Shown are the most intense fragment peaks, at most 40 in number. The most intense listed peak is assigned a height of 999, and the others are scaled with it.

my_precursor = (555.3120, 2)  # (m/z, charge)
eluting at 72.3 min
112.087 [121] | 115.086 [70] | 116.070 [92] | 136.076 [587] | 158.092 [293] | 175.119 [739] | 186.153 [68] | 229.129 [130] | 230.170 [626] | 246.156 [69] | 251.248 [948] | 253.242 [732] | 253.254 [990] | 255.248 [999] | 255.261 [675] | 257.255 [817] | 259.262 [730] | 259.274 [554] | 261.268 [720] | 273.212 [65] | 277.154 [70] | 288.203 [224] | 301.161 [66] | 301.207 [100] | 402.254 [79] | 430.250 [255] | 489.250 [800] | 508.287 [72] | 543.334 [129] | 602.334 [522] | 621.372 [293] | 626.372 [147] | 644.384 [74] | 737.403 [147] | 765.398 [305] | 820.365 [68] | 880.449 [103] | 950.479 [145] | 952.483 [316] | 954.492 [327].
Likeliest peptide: [+229.1629]-SGDIYVAR
Conf.: secure, 99%
Other candidates: -
Modified residues: a TMT 6/10/11-plex tag on the N-terminus | Calculated mass: 1108.6080 Da | Precursor mass error: +1.3 ppm | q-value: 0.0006 | Neutral mass: 1108.609 Da
Fragment annotation:
112.087 [121] (immonium R-17) | 115.086 [70] (?) | 116.070 [92] (?) | 136.076 [587] (immonium Y) | 158.092 [293] (y1-17) | 175.119 [739] (y1) | 186.153 [68] (?) | 229.129 [130] (y2-17) | 230.170 [626] (whole tag) | 246.156 [69] (y2) | 251.248 [948] (?) | 253.242 [732] (?) | 253.254 [990] (?) | 255.248 [999] (?) | 255.261 [675] (?) | 257.255 [817] (?) | 259.262 [730] (?) | 259.274 [554] (?) | 261.268 [720] (?) | 273.212 [65] (?) | 277.154 [70] (?) | 288.203 [224] (?) | 301.161 [66] (?) | 301.207 [100] (?) | 402.254 [79] (?) | 430.250 [255] (?) | 489.250 [800] (b3) | 508.287 [72] (y4) | 543.334 [129] (?) | 602.334 [522] (b4) | 621.372 [293] (y5) | 626.372 [147] (?) | 644.384 [74] (?) | 737.403 [147] (a5) | 765.398 [305] (b5) | 820.365 [68] (?) | 880.449 [103] (?) | 950.479 [145] (?) | 952.483 [316] (?) | 954.492 [327] (?).

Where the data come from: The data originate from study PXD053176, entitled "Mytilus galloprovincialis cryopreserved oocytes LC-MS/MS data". The sample was taken from Mytilus galloprovincialis. Experimental condition: material: oocytes; multiplexed conditions: seawater control, DMSO 1.5 M, ethylene glycol 1.5 M, each cryoprotectant with flash freezing or monitored slow freezing; fraction: 2. Peptides were generated by digestion with trypsin. Note that the instrument was LTQ Orbitrap Elite.